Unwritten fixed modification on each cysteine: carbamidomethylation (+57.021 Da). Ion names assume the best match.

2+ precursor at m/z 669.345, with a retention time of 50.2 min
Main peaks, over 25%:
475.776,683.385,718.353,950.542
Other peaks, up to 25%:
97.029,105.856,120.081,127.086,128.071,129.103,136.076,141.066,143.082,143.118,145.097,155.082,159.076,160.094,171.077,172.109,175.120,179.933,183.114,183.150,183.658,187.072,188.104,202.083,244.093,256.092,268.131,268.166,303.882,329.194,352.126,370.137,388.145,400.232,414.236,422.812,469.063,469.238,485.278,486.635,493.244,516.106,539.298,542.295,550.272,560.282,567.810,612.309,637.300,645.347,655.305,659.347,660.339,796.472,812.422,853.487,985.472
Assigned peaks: internal PG-CO (127.086), internal P[Oxidation]G-CO (143.082), internal PG (155.082), a2 (159.076), internal P[Oxidation]G (171.077), y1 (175.120), b2 (187.072), internal GGS (202.083), b3 (244.093), internal PGL (268.166), y3 (329.194), b5-H2O (370.137), b5 (388.145), y4 (400.232), y10(2+) (475.776), b8-H2O (637.300), b8 (655.305), precursor-H2O(2+) (660.339), y7 (683.385), y8 (796.472), y9 (853.487), y10 (950.542)
Proposed peptides: {"GEGGSPGLP[Oxidation]GIAGPR": "70%"}
Observed mass: 1336.675 Da

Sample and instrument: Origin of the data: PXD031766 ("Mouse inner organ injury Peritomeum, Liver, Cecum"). Source species: Mus musculus. The sample: strain: C57BL/6J; genotype: wild type; material: peritoneum; site: distant wound; treatment: surface matrix labeling with NHS-biotin and distant injury; time: 24 hours post injury; extract: streptavidin pulldown of biotin-labeled matrix. The digesting enzyme was trypsin. How were the spectra acquired? On Q Exactive HF, using HCD.